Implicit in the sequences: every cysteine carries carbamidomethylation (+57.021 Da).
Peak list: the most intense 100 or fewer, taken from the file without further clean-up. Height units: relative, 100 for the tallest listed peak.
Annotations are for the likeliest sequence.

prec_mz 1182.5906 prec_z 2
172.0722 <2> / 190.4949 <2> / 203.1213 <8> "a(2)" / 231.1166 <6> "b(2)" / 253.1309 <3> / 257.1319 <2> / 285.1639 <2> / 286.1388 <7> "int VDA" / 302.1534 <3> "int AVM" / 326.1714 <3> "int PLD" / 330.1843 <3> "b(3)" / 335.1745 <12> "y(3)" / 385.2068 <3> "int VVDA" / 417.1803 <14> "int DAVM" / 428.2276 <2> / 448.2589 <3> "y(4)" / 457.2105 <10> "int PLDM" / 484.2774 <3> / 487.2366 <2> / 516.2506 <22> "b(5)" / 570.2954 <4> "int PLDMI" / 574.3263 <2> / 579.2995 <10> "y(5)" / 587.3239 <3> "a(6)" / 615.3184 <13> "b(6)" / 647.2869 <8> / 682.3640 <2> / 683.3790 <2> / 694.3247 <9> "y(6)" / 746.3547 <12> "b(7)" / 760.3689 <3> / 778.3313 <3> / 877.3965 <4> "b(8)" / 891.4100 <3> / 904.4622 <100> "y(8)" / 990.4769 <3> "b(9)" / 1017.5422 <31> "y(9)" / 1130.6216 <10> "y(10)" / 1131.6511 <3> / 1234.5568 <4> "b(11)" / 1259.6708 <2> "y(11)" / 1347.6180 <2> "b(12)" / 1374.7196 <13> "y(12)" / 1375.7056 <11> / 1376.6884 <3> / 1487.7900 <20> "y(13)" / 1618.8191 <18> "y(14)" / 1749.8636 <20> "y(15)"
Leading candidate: MVVDAVMMLDELLPLDMIGMK
Reliability: 99%
PTMs: none
Chemical formula: C103H178N22O30S5
Monoisotopic mass: 2363.1683 Da
Precursor error: -0.7 ppm
Intensity explained: 87%
Bond coverage: 15 of 20
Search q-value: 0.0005
Measured neutral mass: 2363.167 Da

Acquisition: The specimen is from Nematostella vectensis. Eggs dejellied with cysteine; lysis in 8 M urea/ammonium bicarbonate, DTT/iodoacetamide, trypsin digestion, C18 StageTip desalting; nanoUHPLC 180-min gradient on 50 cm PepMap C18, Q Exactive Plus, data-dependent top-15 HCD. Proteins were cut into peptides with trypsin. These are deconvoluted peaks, so an ion of higher charge, the precursor included, can appear at its 1+ m/z.